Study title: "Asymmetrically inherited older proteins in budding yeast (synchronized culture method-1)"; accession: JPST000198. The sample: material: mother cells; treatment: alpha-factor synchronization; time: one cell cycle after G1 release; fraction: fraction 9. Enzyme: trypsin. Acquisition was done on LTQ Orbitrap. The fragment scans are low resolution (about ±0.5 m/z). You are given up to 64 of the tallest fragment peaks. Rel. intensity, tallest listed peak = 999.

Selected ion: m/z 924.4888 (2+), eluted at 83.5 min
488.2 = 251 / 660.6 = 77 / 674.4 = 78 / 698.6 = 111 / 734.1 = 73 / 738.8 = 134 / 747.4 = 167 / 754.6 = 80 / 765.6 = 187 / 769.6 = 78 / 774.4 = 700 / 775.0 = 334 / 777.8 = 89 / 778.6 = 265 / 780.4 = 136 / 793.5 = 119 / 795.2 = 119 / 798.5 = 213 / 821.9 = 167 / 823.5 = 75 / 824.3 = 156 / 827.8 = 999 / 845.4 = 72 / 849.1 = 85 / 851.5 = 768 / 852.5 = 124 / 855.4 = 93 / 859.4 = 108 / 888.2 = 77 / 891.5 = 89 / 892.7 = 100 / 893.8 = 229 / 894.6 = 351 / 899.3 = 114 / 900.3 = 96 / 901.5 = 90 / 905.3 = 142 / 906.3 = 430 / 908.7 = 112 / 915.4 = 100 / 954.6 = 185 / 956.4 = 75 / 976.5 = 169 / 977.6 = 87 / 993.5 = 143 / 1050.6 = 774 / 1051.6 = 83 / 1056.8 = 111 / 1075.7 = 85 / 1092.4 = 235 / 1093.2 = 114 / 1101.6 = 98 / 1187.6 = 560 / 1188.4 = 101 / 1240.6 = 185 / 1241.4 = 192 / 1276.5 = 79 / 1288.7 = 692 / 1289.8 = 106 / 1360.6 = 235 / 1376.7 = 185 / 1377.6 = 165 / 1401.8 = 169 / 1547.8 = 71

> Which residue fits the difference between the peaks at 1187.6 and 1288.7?
Gap 101.1: threonine (T), residue mass 101.0.

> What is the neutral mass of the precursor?
1846.963 Da, i.e. (m/z − 1.00728) × 2.

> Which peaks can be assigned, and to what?
y6: 660.6
y7: 747.4
y8: 894.6
y9: 993.5
y10: 1050.6
y11: 1187.6
y12: 1288.7
y13: 1401.8
y15²⁺: 793.5
b7: 798.5
b9: 954.6
b10: 1101.6
b13: 1360.6
b7-H2O: 780.4
y10 iso1: 1051.6
y11 iso1: 1188.4
y12 iso1: 1289.8

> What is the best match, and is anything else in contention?
VYALITHGVFSGDALER
Certainty: 99%